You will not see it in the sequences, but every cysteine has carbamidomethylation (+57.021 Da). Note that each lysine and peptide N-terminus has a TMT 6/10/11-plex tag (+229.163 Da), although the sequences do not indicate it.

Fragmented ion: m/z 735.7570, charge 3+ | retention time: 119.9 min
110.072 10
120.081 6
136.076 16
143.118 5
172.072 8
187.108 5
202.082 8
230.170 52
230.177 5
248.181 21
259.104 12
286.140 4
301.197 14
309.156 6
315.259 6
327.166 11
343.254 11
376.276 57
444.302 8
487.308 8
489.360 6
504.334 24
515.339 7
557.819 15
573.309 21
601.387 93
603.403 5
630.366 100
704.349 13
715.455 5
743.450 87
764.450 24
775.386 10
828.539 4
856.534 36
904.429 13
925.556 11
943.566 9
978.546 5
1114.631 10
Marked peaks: b4 = 630.366; y3 = 601.387; b5 = 743.450; y1 = 376.276; cleaved tag = 230.170; b6 = 856.534; y2 = 504.334; y4 = 764.450; imm(Y) = 136.076; y3^2+ = 301.197; SNG internal = 259.104; b7-H2O = 925.556; b1 = 343.254; b9 = 1114.631; b7 = 943.566; y2-NH3 = 487.308; b2 = 444.302; SN internal = 202.082; NG internal = 172.072; b3 = 515.339; a1 = 315.259; y6 = 978.546; a5 = 715.455; a6 = 828.539; GID internal = 286.140
Best match: ITADLLSNGIDVYPQK, 99%
Error: +1.5 ppm
Matched intensity: 80%
Measured neutral mass: 2204.249 Da
Residues whose order the peaks leave open: N8-G9, D11-V12

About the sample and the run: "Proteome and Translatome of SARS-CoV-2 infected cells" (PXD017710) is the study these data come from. The sample was obtained from Homo sapiens. Sample conditions: run type: fraction series; material: cells; fraction: 6. Proteins were subjected to digestion with trypsin. MS instrument: Q Exactive HF | fragmentation: HCD.